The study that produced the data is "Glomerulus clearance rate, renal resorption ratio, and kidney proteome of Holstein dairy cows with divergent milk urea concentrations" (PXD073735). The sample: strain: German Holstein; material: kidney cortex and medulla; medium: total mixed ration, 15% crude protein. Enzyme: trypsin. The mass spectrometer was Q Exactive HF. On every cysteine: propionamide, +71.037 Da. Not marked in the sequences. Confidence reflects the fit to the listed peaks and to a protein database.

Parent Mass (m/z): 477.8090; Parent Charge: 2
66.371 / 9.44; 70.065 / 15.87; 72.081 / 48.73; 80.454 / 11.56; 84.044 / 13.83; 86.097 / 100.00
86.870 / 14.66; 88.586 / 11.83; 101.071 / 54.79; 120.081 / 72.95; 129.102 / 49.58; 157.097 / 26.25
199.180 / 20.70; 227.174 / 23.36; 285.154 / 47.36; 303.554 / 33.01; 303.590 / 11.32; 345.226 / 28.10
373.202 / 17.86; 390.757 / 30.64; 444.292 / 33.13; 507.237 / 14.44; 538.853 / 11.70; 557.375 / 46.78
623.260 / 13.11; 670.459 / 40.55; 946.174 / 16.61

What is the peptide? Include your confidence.
GVQILVIGR 99%

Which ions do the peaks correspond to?
y3 at 345.23, y4 at 444.29, y5 at 557.38, y6 at 670.46, b2 at 157.10, b3 at 285.15, a2 at 129.10, int. IL-CO at 199.18, int. IL at 227.17, immonium V at 72.08, immonium Q-NH3 at 84.04, immonium L/I at 86.10, immonium Q at 101.07

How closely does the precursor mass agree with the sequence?
Taking 477.8084 as the calculated m/z, the error equals +1.3 ppm.